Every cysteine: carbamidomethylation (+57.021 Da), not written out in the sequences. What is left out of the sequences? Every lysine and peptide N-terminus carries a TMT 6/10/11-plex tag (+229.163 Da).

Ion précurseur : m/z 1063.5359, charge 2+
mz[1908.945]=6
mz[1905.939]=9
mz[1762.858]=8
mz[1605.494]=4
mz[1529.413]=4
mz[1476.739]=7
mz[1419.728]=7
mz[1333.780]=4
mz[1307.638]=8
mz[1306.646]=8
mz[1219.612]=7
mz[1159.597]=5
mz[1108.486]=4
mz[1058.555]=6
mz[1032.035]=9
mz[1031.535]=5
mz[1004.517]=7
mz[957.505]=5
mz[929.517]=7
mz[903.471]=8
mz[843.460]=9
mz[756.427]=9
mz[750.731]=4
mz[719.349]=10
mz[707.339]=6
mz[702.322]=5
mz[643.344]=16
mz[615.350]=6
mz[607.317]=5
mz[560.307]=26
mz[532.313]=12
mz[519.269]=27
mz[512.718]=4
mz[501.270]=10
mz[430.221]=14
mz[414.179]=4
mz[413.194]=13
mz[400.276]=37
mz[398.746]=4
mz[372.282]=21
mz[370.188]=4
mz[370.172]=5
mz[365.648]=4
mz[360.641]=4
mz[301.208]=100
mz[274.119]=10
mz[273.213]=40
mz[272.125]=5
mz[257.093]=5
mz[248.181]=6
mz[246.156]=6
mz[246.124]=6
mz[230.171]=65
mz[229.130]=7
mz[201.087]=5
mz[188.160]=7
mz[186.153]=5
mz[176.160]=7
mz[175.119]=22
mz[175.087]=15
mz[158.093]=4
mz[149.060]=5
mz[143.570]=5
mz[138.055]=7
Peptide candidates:
1. AVCM[+15.9949]LSNTTAIAEAW[+15.9949]AR, more likely than not, 75%
Precursor neutral mass: 2125.057 Da
Explained peaks: y1 = 175.119 | y2 = 246.156 | y4 = 519.269 | y6 = 719.349 | y8 = 903.471 | y9 = 1004.517 | y11 = 1219.612 | y12 = 1306.646 | y13 = 1419.728 | b1 = 301.208 | b2 = 400.276 | b3 = 560.307 | b4 = 707.339 | y1-NH3 = 158.093 | y2-NH3 = 229.130 | y3-H2O = 430.221 | y6-NH3 = 702.322 | b4-CH4SO = 643.344 | b5-CH4SO = 756.427 | b6-CH4SO = 843.460 | b7-CH4SO = 957.505 | b8-CH4SO = 1058.555 | b9-CH4SO = 1159.597 | a1 = 273.213 | a2 = 372.282 | a3 = 532.313 | precursor-CH4SO++ = 1031.535 | internal-AE = 201.087 | internal-AW[+15.9949]-CO = 246.124 | internal-AEA = 272.125 | internal-AW[+15.9949] = 274.119 | intact tag = 230.171 | precursor-CH4SO++ 13C = 1032.035 | y12 13C = 1307.638

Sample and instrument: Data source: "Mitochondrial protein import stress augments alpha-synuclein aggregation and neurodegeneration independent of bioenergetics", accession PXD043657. The sample was obtained from Mus musculus. Sample conditions: material: spinal cord, Triton X-100 insoluble fraction; extract: 0.5% Triton X-100 insoluble fraction. Protein cleavage by trypsin. MS instrument: Orbitrap Fusion Lumos.